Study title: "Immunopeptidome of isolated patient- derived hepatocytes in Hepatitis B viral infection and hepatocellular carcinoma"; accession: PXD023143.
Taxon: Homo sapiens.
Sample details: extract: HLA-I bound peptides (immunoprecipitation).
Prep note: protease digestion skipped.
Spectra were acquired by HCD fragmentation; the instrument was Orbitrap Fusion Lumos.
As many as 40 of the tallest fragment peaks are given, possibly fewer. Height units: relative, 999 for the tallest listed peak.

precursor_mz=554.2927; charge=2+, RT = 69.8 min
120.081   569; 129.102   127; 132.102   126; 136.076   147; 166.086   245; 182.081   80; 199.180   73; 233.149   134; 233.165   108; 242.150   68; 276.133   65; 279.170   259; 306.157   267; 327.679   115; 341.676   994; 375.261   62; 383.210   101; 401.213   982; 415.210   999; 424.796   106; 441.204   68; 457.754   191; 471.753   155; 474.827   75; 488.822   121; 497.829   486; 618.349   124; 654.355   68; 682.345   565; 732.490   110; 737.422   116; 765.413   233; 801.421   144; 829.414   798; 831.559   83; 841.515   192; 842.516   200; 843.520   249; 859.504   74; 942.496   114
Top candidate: M(ox)RHLGAFLF
Probability correct: 99%
PTMs: oxidation on M1 | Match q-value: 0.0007 | Protein: Transcobalamin-2 (TCN2, P20062) | Organism: Homo sapiens | Precursor neutral mass: 1106.571 Da
Annotated peaks: 120.081 = immonium F, 166.086 = y1, 242.150 = internal LGA, 276.133 = internal GAF, 279.170 = y2, 306.157 = b5++, 341.676 = b6++, 415.210 = b7++, 441.204 = b3, 471.753 = b8++, 618.349 = b6-CH4SO, 682.345 = b6, 765.413 = b7-CH4SO, 801.421 = a7, 829.414 = b7, 942.496 = b8